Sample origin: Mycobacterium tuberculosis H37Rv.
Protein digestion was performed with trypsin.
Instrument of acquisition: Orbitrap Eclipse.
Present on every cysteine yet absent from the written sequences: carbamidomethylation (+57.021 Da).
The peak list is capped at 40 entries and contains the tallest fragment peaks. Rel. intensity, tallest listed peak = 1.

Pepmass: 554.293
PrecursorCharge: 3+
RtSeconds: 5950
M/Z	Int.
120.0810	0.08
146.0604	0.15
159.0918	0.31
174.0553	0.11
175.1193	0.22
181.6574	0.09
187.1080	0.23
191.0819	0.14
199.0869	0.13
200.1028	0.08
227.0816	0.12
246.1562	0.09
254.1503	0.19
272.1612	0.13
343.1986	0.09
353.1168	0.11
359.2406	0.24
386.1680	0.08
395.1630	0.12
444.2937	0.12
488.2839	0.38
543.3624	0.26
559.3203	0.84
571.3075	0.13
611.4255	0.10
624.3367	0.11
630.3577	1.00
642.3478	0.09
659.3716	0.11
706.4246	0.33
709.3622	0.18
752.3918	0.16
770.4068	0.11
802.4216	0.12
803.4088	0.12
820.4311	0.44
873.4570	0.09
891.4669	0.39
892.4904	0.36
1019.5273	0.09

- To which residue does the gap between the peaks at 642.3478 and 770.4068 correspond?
  A residue mass of 128.0586, that of glutamine (Q), matches the observed gap of 128.0590.

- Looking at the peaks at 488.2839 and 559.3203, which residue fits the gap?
  The gap equals 71.0364 and corresponds to alanine (A), which has a residue mass of 71.0371.

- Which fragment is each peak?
    175.1193 y1 +R
  246.1562 y2 +A
  359.2406 y3 +I
  488.2839 y4 +E
  559.3203 y5 +A
  630.3577 y6 +A
  820.4311 y7 +W[Trp->Kynurenin]
  891.4669 y8 +A
  1019.5273 y9 +Q
  272.1612 b3 +IGT
  571.3075 b6 +LAD
  642.3478 b7 +A
  770.4068 b8 +Q
  802.4216 y7-18
  803.4088 y7-17
  873.4570 y8-18
  254.1503 b3-18
  624.3367 b7-18
  752.3918 b8-18
  200.1028 internal AQ
  343.1986 internal GTLA
  386.1680 internal ADAQ
  159.0918 imm. W

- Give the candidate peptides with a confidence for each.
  {"IGTLADAQAW[Trp->Kynurenin]AAEIAR": "strong"}

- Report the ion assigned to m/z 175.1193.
  That peak, m/z 175.1193, is y1: the last residue (R), charge 1+.

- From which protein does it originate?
  Probable enoyl-CoA hydratase EchA6 (echA6, P9WNP1), residues 171 to 186.

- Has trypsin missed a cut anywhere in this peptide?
  Zero missed sites.